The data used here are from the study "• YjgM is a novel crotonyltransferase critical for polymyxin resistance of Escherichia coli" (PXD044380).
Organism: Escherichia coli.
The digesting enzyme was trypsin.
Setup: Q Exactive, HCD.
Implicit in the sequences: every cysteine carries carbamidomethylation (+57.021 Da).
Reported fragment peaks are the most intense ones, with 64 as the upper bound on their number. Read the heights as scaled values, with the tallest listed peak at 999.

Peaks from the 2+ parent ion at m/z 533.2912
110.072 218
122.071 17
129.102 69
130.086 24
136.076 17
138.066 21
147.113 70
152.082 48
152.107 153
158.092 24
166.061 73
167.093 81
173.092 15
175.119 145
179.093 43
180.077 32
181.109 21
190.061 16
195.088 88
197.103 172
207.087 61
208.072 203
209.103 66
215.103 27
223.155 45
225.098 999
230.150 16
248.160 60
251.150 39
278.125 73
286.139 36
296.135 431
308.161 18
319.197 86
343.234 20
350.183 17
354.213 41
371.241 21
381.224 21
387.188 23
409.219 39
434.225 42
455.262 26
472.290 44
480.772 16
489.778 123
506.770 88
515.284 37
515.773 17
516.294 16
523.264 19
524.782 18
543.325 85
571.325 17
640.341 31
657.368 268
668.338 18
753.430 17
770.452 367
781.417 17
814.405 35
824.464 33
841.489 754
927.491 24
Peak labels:
- y1, 175.119
- y2, 371.241
- y3, 472.290
- y4, 543.325
- y5, 657.368
- y6, 770.452
- y7, 841.489
- y8++, 489.778
- b2, 225.098
- b3, 296.135
- b4, 409.219
- b5, 523.264
- y1-NH3, 158.092
- y2-NH3, 354.213
- y3-NH3, 455.262
- y5-NH3, 640.341
- y6-NH3, 753.430
- y7-NH3, 824.464
- y8-H2O++, 480.772
- b2-H2O, 207.087
- b3-H2O, 278.125
- a2, 197.103
- a4, 381.224
- precursor-NH3++, 524.782
- internal-AT, 173.092
- internal-HA-CO, 181.109
- internal-HA, 209.103
- imm(H), 110.072
Best hit: SHALNATK(cr)R
Probability: 99%
Formula: C45H76N16O14; Calculated monoisotopic mass: 1064.5727 Da; Error: -4.5 ppm; Backbone bonds with an ion: 8 of 8; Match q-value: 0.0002; Observed mass: 1064.568 Da; Order taken from the database: none